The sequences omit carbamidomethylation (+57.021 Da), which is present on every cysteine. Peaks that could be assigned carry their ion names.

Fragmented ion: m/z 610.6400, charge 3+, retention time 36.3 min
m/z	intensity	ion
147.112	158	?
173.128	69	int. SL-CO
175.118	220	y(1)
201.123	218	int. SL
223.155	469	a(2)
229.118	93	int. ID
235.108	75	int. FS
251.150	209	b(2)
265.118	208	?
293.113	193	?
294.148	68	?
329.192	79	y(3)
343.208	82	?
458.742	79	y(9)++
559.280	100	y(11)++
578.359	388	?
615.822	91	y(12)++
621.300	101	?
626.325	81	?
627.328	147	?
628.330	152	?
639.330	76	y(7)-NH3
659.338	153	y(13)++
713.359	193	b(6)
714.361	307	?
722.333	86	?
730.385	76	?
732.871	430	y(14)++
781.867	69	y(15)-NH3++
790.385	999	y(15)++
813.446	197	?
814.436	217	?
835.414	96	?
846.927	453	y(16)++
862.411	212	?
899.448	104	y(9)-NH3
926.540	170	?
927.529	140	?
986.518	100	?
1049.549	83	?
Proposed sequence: HIDFSLNSPYGGGRPGR
Probability correct: 0.99
Precursor error: +0.7 ppm
Explained intensity: 56%
Bond coverage: 9 of 16
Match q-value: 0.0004
Observed mass: 1828.898 Da

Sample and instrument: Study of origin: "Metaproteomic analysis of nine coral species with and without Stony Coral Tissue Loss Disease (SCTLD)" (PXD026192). Conditions of this sample: organism: Dichocoenia stokesii; material: coral nubbin (tissue with skeleton). The protein sample was treated with trypsin for digestion. Instrument = Orbitrap Fusion Lumos.